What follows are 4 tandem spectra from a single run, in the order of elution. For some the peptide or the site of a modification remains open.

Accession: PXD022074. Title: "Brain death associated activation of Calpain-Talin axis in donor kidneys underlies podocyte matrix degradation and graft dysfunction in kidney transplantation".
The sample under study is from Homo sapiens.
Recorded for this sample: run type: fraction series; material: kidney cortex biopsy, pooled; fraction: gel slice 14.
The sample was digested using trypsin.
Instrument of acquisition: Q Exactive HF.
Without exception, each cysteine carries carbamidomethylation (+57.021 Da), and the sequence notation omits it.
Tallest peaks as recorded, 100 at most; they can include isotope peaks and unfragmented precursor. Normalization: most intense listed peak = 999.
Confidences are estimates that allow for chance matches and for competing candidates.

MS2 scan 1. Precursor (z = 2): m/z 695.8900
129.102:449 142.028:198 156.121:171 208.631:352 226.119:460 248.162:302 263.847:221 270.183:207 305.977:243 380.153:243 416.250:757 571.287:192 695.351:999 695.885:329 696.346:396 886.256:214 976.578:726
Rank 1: GDNKGVIYKPATK, probability 0.90
Precursor mass error: +2.8 ppm; Residues the ladder does not order: G1-K4, G5-V6, I7-K9, P10-A11, T12-K13
Labelled peaks:
- 129.102: y1-H2O
- 248.162: y2
- 270.183: GVI internal
- 416.250: y4
- 571.287: b6
- 695.885: parent 2+
- 976.578: y9

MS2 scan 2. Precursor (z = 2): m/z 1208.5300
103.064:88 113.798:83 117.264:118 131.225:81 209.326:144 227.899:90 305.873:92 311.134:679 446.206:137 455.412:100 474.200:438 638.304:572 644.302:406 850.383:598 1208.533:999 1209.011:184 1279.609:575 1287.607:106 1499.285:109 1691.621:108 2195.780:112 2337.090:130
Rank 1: [Gln->pyro-Glu]-QAQYLGMSCDGPFKPDHYRY, probability 0.90
Precursor mass error: +1.7 ppm; Residues the ladder does not order: Q1-Q3, L5-G6, M7-D10, G11-K14, P15-D16, H17-Y20
Labelled peaks:
- 311.134: b3
- 446.206: a4
- 474.200: b4
- 638.304: y4
- 644.302: b6
- 850.383: y6
- 1208.533: parent 2+
- 1279.609: y10

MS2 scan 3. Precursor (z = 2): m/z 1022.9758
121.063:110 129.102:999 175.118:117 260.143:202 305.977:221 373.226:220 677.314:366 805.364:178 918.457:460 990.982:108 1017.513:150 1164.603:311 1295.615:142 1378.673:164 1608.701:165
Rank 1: MKIDDM[Oxidation]MFVLQGQWMR, probability 0.75 / MKIDDMM[Oxidation]FVLQGQWMR, probability 0.20
The peaks do not settle the modification site.
Labelled peaks for the first candidate:
- 175.118: y1
- 260.143: b2
- 373.226: b3
- 677.314: y5
- 805.364: y6
- 918.457: y7
- 1017.513: y8
- 1164.603: y9
- 1295.615: y10
- 1378.673: y11-CH4SO

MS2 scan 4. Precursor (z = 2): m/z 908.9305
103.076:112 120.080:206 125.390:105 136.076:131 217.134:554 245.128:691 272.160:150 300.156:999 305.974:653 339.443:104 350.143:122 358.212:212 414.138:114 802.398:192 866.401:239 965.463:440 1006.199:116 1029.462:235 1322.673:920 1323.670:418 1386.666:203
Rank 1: ADLMPFLYWNMM[Oxidation]LR, probability 0.45 / ADLMPFLYWNM[Oxidation]MLR, probability 0.45
The peaks do not settle the modification site.
Labelled peaks for the first candidate:
- 120.080: imm. F
- 136.076: imm. Y
- 272.160: a3
- 300.156: b3
- 358.212: PFL internal
- 802.398: y6-CH4SO
- 866.401: y6
- 965.463: y7-CH4SO
- 1029.462: y7
- 1322.673: y10-CH4SO
- 1323.670: y10-CH4SO isotope
- 1386.666: y10